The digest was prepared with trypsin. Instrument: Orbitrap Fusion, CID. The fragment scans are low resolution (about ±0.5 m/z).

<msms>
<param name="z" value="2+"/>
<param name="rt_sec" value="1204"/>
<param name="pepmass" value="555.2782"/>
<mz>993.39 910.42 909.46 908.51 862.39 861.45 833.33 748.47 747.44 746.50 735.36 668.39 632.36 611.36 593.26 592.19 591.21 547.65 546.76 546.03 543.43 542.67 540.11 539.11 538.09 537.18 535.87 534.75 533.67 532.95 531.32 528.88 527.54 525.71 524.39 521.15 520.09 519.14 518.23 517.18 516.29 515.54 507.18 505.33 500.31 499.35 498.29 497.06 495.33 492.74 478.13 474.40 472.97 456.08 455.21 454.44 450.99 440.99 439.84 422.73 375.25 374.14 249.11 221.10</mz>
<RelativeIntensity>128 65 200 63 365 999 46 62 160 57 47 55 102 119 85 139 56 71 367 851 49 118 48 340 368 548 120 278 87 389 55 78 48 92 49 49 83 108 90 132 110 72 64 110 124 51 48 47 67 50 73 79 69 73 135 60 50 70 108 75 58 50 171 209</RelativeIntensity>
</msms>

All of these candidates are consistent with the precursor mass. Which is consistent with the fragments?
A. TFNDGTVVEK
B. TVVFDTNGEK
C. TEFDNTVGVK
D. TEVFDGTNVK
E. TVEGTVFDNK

Answer A: TFNDGTVVEK. Number of matched b and y ions: 10 for A, 2 for B, 2 for C, 3 for D and 2 for E.

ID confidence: very high, 98%
Peak identities: 375.25: y3 | 474.40: y4 | 632.36: y6 | 747.44: y7 | 861.45: y8 | 249.11: b2 | 478.13: b4 | 735.36: b7 | 517.18: b5-H2O | 221.10: a2 | 507.18: a5 | 546.03: parent-H2O^2 | 748.47: y7 iso1 | 862.39: y8 iso1